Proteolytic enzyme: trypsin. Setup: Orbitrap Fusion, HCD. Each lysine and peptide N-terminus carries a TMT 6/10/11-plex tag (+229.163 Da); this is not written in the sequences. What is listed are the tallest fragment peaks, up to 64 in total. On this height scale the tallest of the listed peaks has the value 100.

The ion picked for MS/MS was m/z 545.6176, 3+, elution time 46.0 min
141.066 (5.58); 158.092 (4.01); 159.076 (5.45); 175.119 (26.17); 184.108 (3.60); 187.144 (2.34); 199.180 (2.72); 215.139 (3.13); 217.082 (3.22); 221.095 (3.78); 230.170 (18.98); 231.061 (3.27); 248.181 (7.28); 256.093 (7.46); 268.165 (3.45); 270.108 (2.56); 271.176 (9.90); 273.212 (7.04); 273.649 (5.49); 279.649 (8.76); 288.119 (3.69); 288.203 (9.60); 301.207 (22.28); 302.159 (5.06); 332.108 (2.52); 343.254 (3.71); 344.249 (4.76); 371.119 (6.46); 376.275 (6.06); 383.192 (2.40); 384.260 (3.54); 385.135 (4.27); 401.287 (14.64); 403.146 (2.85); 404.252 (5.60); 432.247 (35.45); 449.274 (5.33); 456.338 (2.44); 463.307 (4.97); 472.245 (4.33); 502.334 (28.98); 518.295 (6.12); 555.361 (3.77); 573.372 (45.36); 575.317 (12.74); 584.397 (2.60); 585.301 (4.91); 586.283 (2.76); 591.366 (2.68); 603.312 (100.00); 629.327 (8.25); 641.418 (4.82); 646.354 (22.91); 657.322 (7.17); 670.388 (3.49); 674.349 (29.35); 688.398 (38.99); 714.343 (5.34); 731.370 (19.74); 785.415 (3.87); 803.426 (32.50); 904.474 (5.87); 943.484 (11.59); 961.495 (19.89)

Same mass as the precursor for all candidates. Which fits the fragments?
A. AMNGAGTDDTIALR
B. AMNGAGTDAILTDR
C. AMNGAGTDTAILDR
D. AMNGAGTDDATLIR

D, namely AMNGAGTDDATLIR. Matching the b and y ions to the spectrum gives 12 for A, 10 for B, 10 for C and 14 for D.

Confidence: confident
Assigned peaks: 141.066 GT-H2O internal, 158.092 y1-NH3, 159.076 GT internal, 175.119 y1, 187.144 TL-CO internal, 215.139 TL internal, 217.082 TD internal, 230.170 intact tag, 231.061 DD internal, 270.108 DAT-H2O internal, 271.176 y2-NH3, 273.212 a1, 288.119 DAT internal, 288.203 y2, 301.207 b1, 332.108 TDD internal, 384.260 y3-NH3, 401.287 y3, 403.146 TDDA internal, 404.252 a2, 432.247 b2, 472.245 y9-H2O++, 502.334 y4, 518.295 a3, 555.361 y5-H2O, 573.372 y5, 575.317 a4, 585.301 b4-H2O, 586.283 b4-NH3, 603.312 b4, 646.354 a5, 657.322 b5-NH3, 670.388 y6-H2O, 674.349 b5, 688.398 y6, 714.343 b6-NH3, 731.370 b6, 785.415 y7-H2O, 803.426 y7, 904.474 y8, 943.484 y9-H2O, 961.495 y9